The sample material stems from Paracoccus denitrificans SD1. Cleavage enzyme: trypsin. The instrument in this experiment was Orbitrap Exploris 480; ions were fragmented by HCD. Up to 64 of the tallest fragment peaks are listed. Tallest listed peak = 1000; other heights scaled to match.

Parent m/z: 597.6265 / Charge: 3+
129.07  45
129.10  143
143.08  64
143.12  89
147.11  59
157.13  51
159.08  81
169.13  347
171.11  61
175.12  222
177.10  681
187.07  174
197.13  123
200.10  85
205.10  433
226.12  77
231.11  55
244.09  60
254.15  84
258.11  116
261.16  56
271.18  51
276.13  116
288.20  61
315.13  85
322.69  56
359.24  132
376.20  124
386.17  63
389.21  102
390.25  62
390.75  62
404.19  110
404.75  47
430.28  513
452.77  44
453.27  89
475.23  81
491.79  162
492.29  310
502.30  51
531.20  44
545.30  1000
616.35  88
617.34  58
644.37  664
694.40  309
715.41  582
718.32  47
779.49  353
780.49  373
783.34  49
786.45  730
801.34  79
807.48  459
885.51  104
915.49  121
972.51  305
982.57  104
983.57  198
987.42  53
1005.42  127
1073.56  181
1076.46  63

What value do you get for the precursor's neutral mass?
1789.858 Da, the result of (m/z minus 1.00728) times 3.

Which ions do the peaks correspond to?
175.12: y1 | 288.20: y2 | 359.24: y3 | 430.28: y4 | 545.30: y5 | 644.37: y6 | 322.69: y6++ | 715.41: y7 | 786.45: y8 | 915.49: y9 | 972.51: y10 | 1073.56: y11 | 205.10: b2 | 276.13: b3 | 404.19: b5 | 475.23: b6 | 718.32: b8 | 1005.42: b11 | 1076.46: b12 | 271.18: y2-NH3 | 987.42: b11-H2O | 177.10: a2 | 376.20: a5 | 129.07: internal-AG | 143.08: internal-AA | 143.12: internal-AV-CO | 159.08: internal-TG | 171.11: internal-AV | 187.07: internal-AD | 200.10: internal-AGA | 244.09: internal-DQ | 258.11: internal-AAD | 315.13: internal-ADQ | 386.17: internal-AADQ

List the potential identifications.
GFAGAADQTGEAAVDAAIR
Probability correct: 99%
Further peaks fit a co-eluting peptide: LAQRPAGIPVGLNIGANK/3 at m/z 597.02, with 147.11: y1 | 261.16: y2 | 389.21: y4 | 502.30: y5 | 694.40: b7 | 807.48: b8 | 885.51: y9 | 982.57: y10